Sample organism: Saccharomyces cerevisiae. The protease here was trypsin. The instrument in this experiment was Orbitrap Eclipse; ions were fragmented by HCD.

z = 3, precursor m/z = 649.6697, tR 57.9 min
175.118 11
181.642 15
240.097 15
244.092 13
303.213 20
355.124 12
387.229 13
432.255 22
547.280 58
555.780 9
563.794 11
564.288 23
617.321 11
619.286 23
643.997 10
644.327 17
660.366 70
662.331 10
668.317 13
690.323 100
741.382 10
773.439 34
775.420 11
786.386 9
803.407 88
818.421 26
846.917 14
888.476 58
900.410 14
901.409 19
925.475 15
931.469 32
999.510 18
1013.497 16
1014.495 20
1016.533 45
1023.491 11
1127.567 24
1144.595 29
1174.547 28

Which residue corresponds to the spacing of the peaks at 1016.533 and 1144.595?
A difference of 128.062 is observed; it matches glutamine (Q), residue mass 128.059.

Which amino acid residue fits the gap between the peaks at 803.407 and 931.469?
The step is 128.062; glutamine (Q) has residue mass 128.059 and matches it.

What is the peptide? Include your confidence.
PPFYNAIQQDLLDEKR
ID confidence: very high, 99%

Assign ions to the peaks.
b(6) at 690.323, b(7) at 803.407, y(5) at 660.366, y(4) at 547.280, y(7) at 888.476, y(8) at 1016.533, b(8) at 931.469, y(9) at 1144.595, b(10) at 1174.547, y(9)-NH3 at 1127.567, y(9)-NH3++ at 564.288, b(5) at 619.286, y(3) at 432.255, y(2) at 303.213, y(8)-NH3 at 999.510, precursor-NH3+++ isotope at 644.327, y(15)++ at 925.475, y(6)++ at 387.229, internal-QD at 244.092, y(9)-H2O++ at 563.794, y(1) at 175.118, y(15)+++ at 617.321, precursor-NH3+++ at 643.997, a(6) at 662.331, b(7)-NH3 at 786.386